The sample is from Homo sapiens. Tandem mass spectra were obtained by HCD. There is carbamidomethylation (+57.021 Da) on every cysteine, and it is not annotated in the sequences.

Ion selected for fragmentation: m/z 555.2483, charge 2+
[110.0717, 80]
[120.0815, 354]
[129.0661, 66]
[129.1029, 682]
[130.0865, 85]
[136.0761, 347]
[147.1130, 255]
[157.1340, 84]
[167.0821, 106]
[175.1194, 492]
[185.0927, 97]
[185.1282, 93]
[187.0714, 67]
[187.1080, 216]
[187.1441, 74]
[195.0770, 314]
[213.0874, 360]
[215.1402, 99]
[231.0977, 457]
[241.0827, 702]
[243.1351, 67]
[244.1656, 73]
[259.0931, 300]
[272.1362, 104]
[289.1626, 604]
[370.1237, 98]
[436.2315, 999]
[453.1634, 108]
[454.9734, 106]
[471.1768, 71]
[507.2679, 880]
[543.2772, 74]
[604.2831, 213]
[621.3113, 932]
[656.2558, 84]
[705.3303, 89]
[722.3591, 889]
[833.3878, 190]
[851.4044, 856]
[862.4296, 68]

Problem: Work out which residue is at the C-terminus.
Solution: R, arginine.

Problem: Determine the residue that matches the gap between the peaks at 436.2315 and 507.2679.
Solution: A residue mass of 71.0371, that of alanine (A), matches the observed gap of 71.0364.

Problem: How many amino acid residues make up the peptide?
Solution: 9 residues in total.

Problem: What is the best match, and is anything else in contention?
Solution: EEETNAFNR
Match confidence: 99%

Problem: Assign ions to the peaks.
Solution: 175.1194 [y1] | 289.1626 [y2] | 436.2315 [y3] | 507.2679 [y4] | 621.3113 [y5] | 722.3591 [y6] | 851.4044 [y7] | 259.0931 [b2] | 272.1362 [y2-NH3] | 604.2831 [y5-NH3] | 705.3303 [y6-NH3] | 833.3878 [y7-H2O] | 241.0827 [b2-H2O] | 370.1237 [b3-H2O] | 471.1768 [b4-H2O] | 656.2558 [b6-H2O] | 231.0977 [a2] | 120.0815 [imm. F]

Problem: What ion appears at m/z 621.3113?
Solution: m/z 621.3113 is identified as y5, representing the last 5 residues (NAFNR), charge 1+.